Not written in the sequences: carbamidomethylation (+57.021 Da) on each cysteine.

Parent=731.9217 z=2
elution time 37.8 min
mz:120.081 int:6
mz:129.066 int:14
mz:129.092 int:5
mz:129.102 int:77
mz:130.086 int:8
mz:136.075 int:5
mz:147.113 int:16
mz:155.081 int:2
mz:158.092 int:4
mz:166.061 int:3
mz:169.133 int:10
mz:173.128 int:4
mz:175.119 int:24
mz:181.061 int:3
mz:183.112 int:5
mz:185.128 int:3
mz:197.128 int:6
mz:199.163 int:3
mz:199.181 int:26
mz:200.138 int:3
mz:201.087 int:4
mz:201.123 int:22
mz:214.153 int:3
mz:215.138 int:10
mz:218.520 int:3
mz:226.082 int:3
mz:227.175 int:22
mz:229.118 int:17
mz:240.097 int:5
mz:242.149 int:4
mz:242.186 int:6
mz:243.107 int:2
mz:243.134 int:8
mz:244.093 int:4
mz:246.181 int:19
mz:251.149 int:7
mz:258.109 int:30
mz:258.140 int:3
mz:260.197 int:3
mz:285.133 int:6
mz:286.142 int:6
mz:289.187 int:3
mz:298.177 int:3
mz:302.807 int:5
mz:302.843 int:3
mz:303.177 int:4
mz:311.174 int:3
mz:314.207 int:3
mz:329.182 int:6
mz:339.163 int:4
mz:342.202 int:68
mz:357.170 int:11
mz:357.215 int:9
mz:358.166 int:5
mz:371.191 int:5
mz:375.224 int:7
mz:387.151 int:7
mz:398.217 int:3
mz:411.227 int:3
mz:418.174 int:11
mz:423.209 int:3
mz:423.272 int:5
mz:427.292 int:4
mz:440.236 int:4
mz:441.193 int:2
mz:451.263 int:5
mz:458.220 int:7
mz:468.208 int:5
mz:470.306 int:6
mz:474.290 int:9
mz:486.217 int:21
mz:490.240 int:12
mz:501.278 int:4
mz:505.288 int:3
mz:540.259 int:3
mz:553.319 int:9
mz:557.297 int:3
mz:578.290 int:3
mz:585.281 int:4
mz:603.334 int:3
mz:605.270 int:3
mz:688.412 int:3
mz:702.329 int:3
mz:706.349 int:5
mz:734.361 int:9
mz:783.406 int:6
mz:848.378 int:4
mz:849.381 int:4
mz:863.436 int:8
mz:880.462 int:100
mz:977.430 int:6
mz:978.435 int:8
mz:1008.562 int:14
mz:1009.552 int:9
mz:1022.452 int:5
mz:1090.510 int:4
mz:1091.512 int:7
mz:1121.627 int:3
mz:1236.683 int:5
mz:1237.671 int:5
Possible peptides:
1. ILDIKPTELHQR (almost certain, 99%)
Chemical formula: C65H111N19O19
Theoretical neutral mass: 1461.8304 Da
Error: -1.0 ppm
Matched intensity: 34%
Bond coverage: 9 of 11
From protein: Fructose-1,6-bisphosphatase class 1 (fbp, B4F298)
Residues the ladder does not order: T7-E8
What each peak is:
ion	m/z
y1-NH3	158.092
y1	175.119
a2	199.181
b2	227.175
y2	303.177
a3	314.207
b3	342.202
internal-DIK	357.215
y3-NH3	423.209
y3	440.236
y4	553.319
internal-PTELH	578.290
internal-PTELHQ	706.349
y6	783.406
y7-NH3	863.436
y7	880.462
y8	1008.562
Probably mixed in: IEQLEDKDWER/2 at m/z 730.85, with b2 243.134, b3 371.191, y3 490.240, y4 605.270, y7 977.430, y8 1090.510

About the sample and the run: Organisms in this study: Candida albicans and Proteus mirabilis HI4320. Sample conditions: strain: HI4320; medium: KBM cell culture medium; treatment: none (unconditioned medium); time: 5 h. Proteins were subjected to digestion with trypsin. The mass spectrometer used for acquisition was Q Exactive HF.